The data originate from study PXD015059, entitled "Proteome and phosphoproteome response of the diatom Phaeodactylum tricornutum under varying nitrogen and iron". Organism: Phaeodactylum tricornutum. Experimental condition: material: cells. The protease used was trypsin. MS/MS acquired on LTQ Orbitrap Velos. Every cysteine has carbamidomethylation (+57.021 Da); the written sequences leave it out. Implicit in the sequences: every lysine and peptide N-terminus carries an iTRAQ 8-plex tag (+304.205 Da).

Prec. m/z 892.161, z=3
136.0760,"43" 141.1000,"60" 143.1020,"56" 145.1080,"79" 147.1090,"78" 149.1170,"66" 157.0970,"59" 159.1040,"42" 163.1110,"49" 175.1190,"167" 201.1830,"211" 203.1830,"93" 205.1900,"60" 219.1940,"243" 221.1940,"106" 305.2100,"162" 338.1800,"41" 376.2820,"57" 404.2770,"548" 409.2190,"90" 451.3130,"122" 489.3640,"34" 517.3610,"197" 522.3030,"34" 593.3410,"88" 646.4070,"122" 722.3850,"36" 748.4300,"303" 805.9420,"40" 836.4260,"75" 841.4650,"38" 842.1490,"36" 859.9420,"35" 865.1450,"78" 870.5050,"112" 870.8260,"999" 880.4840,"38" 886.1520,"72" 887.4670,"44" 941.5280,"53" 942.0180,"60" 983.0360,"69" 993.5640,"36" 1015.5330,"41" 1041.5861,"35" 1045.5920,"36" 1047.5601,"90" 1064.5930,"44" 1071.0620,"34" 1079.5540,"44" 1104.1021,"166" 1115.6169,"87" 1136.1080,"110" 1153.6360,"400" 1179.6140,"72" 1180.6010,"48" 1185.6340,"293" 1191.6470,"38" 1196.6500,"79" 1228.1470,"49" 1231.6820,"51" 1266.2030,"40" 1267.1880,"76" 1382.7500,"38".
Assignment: VIEM[Oxidation]SLADLNKNEALAYR
Match confidence: 99%
Other candidates: none
Chemical formula: C103[13C]14H196N30[15N]2O36S | Theoretical neutral mass: 2673.4621 Da | Intensity explained: 58% | Bonds covered: 16 of 17 | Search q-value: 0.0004 | Source protein: Small ribosomal subunit protein eS1 (PHATRDRAFT_17545, B7FPM3) | Measured neutral mass: 2673.461 Da | Order taken from the database: N10-K11
Fragment matches:
- 870.8260: precursor-CH4SO+++
- 404.2770: b1
- 748.4300: y10++
- 517.3610: b2
- 175.1190: y1
- 1104.1021: y17-CH4SO++
- 305.2100: cleaved tag
- 646.4070: b3
- 1136.1080: y17++
- 409.2190: y3
- 1047.5601: y16-CH4SO++
- 593.3410: y5
- 1115.6169: b8-CH4SO
- 836.4260: y7
- 886.1520: precursor-H2O+++
- 1179.6140: b8
- 376.2820: a1
- 941.5280: y14++
- 1079.5540: y16++
- 1064.5930: b7
- 136.0760: imm Y
- 338.1800: y2
- 805.9420: y11++
- 1382.7500: y9
- 880.4840: b5
- 841.4650: y12++
- 993.5640: b6
- 722.3850: y6
- 1041.5861: b13++
- 1071.0620: y16-NH3++
- 489.3640: a2
- 522.3030: y4